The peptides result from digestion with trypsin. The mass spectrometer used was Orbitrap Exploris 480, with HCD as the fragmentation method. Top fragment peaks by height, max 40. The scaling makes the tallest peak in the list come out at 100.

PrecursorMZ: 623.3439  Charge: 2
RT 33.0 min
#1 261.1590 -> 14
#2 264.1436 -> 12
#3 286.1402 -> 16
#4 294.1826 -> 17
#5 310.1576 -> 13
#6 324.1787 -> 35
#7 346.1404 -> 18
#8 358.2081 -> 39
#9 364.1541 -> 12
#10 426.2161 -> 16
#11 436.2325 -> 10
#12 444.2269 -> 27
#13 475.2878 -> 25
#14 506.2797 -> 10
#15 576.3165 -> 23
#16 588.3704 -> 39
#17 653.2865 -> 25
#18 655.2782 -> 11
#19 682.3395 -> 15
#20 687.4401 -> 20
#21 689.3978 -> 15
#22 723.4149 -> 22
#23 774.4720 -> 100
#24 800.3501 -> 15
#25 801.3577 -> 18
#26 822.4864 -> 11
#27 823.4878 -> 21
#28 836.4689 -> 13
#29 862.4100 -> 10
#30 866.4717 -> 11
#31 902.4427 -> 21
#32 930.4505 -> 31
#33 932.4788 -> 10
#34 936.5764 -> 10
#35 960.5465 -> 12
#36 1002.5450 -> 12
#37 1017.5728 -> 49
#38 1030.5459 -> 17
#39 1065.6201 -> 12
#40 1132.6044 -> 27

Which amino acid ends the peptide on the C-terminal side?
K (lysine).

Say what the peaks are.
475.29 y4, 588.37 y5, 687.44 y6, 774.47 y7, 960.55 y8, 1017.57 y9, 1132.60 y10, 286.14 b3

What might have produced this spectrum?
1. LDGWSVLSQLK (firm, 99%)
Probably co-isolated: ALGRPLDVLEFGC(cam)GFGR, charge 3, m/z 621.99; its peaks: 436.23 y4, 653.29 y6, 723.41 b7, 800.35 y7, 822.49 b8